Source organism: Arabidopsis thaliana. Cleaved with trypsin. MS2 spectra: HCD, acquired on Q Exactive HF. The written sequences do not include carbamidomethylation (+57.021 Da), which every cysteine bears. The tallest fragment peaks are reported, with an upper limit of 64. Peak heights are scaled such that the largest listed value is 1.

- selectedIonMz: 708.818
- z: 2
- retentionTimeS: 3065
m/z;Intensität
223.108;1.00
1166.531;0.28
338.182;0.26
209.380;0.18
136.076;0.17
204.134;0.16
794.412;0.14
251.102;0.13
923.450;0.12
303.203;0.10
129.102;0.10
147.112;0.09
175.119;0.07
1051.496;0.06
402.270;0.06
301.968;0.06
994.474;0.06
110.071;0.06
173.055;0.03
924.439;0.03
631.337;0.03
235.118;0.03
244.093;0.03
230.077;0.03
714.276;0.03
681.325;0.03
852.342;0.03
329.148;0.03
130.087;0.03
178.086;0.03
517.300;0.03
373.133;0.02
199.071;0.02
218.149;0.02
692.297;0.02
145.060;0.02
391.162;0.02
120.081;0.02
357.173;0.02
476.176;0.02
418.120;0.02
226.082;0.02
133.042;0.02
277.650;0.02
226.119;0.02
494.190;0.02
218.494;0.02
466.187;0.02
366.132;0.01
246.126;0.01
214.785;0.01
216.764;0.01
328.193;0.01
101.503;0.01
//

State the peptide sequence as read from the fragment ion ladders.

The precursor at m/z 708.818 with charge 2+ has a neutral mass of 1415.621 Da.

y series, C-terminal residue first, counted from water plus a proton (19.018):
y1 147.112: +128.094 = K
y2 204.134: +57.022 = G
y3 303.203: +99.069 = V
y4 402.270: +99.067 = V
y5 517.300: +115.030 = D
y6 631.337: +114.037 = N
y7 794.412: +163.075 = Y
y8 923.450: +129.038 = E
y9 994.474: +71.024 = A
y10 1051.496: +57.022 = G
y11 1166.531: +115.035 = tentatively D
End of the y ladder to MH+: 250.10 = a gap consistent with S + Y

b ions read from the N-terminal end; the starting point is a proton (1.007):
b2 251.102: +250.095 = a gap consistent with S + Y
b3 366.132: +115.030 = tentatively D
b ion 494.190: +128.058 = a gap consistent with Q, or A + G

What the steps support is {250.095}{115.030}GAEYNDVVGK; they leave the rest open.

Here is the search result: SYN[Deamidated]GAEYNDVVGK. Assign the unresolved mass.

250.095: SY, 250.095 by calculation
115.030: N[Deamidated], 115.027 by calculation
Total: 1415.620 Da calculated, 1415.621 Da from the precursor.

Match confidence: 99%
Assignments: 129.102 y1-H2O | 130.087 y1-NH3 | 136.076 imm(Y) | 145.060 internal N[Deamidated]G-CO | 147.112 y1 | 173.055 internal N[Deamidated]G | 204.134 y2 | 223.108 a2 | 230.077 internal ND | 244.093 internal N[Deamidated]GA | 251.102 b2 | 303.203 y3 | 329.148 internal NDV | 366.132 b3 | 373.133 internal N[Deamidated]GAE | 402.270 y4 | 476.176 b5-H2O | 494.190 b5 | 517.300 y5 | 631.337 y6 | 794.412 y7 | 923.450 y8 | 994.474 y9 | 1051.496 y10 | 1166.531 y11